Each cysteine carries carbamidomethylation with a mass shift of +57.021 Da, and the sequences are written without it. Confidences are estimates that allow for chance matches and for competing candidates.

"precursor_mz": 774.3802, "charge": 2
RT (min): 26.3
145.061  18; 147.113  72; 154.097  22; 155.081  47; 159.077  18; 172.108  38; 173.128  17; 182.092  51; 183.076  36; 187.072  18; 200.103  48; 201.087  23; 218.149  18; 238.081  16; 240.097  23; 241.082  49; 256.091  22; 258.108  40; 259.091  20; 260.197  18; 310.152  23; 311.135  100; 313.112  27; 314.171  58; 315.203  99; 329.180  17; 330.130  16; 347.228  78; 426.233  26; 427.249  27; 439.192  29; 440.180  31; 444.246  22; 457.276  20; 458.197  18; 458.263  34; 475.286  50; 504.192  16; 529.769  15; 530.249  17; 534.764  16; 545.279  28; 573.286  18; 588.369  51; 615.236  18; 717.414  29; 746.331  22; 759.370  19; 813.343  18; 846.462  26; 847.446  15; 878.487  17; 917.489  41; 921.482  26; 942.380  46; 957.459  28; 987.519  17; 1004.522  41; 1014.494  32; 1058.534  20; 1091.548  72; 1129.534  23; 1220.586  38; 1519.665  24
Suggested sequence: QAQESSAEEIQSLK
How sure: near certain
Calculated mass: 1546.7475 Da
Precursor error: -1.1 ppm
Matched intensity: 59%
Bonds covered: 12 of 13
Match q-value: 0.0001
Protein match: Uncharacterized protein (MMYC01_209311, A0A175VU27)
Position in protein: 681-694
Species: Madurella mycetomatis
Fragment ions:
145.061  18 = none; 147.113  72 = y1; 154.097  22 = none; 155.081  47 = none; 159.077  18 = internal-SA; 172.108  38 = a2; 173.128  17 = none; 182.092  51 = b2-H2O; 183.076  36 = b2-NH3; 187.072  18 = none; 200.103  48 = b2; 201.087  23 = internal-AE; 218.149  18 = none; 238.081  16 = none; 240.097  23 = internal-QE-H2O; 241.082  49 = internal-EE-H2O; 256.091  22 = none; 258.108  40 = internal-QE; 259.091  20 = internal-EE; 260.197  18 = y2; 310.152  23 = b3-H2O; 311.135  100 = b3-NH3; 313.112  27 = none; 314.171  58 = none; 315.203  99 = none; 329.180  17 = internal-IQS; 330.130  16 = internal-AEE; 347.228  78 = y3; 426.233  26 = none; 427.249  27 = none; 439.192  29 = b4-H2O; 440.180  31 = b4-NH3; 444.246  22 = none; 457.276  20 = y4-H2O; 458.197  18 = none; 458.263  34 = y4-NH3; 475.286  50 = y4; 504.192  16 = none; 529.769  15 = none; 530.249  17 = none; 534.764  16 = none; 545.279  28 = none; 573.286  18 = none; 588.369  51 = y5; 615.236  18 = none; 717.414  29 = y6; 746.331  22 = none; 759.370  19 = none; 813.343  18 = b8-H2O; 846.462  26 = y7; 847.446  15 = none; 878.487  17 = none; 917.489  41 = y8; 921.482  26 = none; 942.380  46 = b9-H2O; 957.459  28 = none; 987.519  17 = none; 1004.522  41 = y9; 1014.494  32 = none; 1058.534  20 = none; 1091.548  72 = y10; 1129.534  23 = none; 1220.586  38 = y11; 1519.665  24 = none

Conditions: This sample is of Madurella mycetomatis origin. Sample details: strain: MM55; material: mycelia; treatment: iron limitation; time: 7 days; medium: iron-deplete yeast nitrogen base with glucose and glutamine, pH 6.5; extract: SDS lysate, FASP tryptic digest. Protein cleavage by trypsin. The measurements used Q Exactive as the mass spectrometer and HCD for fragmentation.